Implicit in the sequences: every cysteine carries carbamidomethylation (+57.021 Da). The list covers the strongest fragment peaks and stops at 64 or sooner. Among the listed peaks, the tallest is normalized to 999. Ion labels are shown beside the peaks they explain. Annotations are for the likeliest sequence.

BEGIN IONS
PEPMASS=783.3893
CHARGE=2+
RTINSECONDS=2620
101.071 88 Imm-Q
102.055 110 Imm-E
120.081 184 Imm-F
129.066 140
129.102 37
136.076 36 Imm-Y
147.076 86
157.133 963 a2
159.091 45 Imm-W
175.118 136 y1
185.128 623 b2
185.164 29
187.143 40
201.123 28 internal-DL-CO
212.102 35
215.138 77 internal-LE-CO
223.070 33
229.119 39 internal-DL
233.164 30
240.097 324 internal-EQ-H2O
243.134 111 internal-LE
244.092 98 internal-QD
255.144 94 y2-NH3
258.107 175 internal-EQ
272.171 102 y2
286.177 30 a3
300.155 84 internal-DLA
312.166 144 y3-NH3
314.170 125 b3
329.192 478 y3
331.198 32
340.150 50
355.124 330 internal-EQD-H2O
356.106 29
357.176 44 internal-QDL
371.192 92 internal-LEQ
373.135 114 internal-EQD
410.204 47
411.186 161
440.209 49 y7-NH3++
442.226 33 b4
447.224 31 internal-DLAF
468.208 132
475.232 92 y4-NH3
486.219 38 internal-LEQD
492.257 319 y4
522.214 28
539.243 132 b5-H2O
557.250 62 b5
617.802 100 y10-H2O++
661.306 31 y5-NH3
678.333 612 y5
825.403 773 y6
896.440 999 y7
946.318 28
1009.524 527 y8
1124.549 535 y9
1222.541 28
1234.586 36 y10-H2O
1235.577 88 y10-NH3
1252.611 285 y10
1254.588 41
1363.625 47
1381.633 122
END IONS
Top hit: ALEQDLAFWYGPR
How sure: secure, 99%
Lower-ranked matches: none found
Chemical formula: C74H104N18O20; Calculated monoisotopic mass: 1564.7674 Da; Precursor mass error: -2.2 ppm; Intensity explained: 89%; Bond coverage: 11 of 12; From protein: Heme oxygenase 1 (HMOX1, P09601); Protein positions: 88-100; Taxon: Homo sapiens; Measured neutral mass: 1564.764 Da

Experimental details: Organism of origin: Homo sapiens. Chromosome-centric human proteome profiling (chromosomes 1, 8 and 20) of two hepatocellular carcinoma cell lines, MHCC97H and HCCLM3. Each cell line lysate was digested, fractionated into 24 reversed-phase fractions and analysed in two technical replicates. Sample conditions: run type: fraction series; strain: HCCLM3; material: cells; health: hepatocellular carcinoma; method: Q Exactive, data-dependent LC-MS/MS. Fragmented using HCD.